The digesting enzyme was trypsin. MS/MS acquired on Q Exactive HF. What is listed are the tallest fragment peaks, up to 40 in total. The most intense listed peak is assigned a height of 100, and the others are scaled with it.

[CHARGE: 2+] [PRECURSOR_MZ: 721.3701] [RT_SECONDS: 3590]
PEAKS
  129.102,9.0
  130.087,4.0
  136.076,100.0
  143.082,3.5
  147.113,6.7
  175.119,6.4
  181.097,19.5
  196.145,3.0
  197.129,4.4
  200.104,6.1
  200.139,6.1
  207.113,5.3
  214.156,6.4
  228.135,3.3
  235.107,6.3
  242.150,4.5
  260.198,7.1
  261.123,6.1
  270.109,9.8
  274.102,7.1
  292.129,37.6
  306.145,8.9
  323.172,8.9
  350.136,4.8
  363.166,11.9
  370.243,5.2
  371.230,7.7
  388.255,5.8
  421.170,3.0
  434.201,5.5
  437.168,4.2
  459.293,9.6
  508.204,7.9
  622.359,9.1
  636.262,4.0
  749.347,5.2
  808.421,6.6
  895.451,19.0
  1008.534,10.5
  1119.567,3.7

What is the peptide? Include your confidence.
AAYQISGEYAQIK 99%

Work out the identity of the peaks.
129.102 y1-H2O, 130.087 y1-NH3, 136.076 imm(Y), 143.082 b2, 147.113 y1, 200.104 AQ internal, 207.113 AY-CO internal, 214.156 QI-CO internal, 235.107 AY internal, 242.150 QI internal, 260.198 y2, 274.102 SGE internal, 292.129 YQ internal, 306.145 b3, 350.136 GEY internal, 363.166 AYQ internal, 370.243 y3-H2O, 371.230 y3-NH3, 388.255 y3, 421.170 GEYA internal, 434.201 b4, 437.168 SGEY internal, 459.293 y4, 622.359 y5, 808.421 y7, 895.451 y8, 1008.534 y9, 1119.567 y10-NH3

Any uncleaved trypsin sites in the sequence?
None present.

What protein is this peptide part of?
Delta-aminolevulinic acid dehydratase (hemB, B4EX90, Proteus mirabilis), residues 270 to 282.

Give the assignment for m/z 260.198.
The m/z 260.198 peak is y2, meaning the last 2 residues (IK), charge 1+.